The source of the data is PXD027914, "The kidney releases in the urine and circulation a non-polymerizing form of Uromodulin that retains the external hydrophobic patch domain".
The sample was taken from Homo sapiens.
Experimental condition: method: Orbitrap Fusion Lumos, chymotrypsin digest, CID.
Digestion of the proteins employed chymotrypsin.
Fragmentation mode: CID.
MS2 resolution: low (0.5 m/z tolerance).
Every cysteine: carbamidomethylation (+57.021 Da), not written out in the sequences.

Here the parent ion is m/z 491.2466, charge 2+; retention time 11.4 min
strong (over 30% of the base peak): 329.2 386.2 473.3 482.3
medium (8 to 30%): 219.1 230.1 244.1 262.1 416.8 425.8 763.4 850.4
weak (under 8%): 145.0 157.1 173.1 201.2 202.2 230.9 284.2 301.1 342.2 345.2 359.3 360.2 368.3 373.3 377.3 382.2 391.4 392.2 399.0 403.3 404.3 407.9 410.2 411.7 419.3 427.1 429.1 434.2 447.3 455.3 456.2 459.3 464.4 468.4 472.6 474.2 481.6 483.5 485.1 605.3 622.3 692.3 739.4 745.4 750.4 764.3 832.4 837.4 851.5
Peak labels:
mz,ion
219.1,y2 +SL
622.3,y7
360.2,b4
447.3,b5 +S
605.3,b7 +GT
692.3,b8 +S
763.4,b9 +A
850.4,b10 +S
425.8,b10++
745.4,b9-H2O
832.4,b10-H2O
416.8,b10-H2O++
482.3,precursor-H2O++
764.3,b9 isotope
851.5,b10 isotope
Top candidate: SGSKSGTSASL, secure
Modifications: none; Molecular formula: C38H68N12O18; Precursor error: +1.2 ppm; Observed mass: 980.479 Da; Stretches of unproven order: S1-K4, G6-T7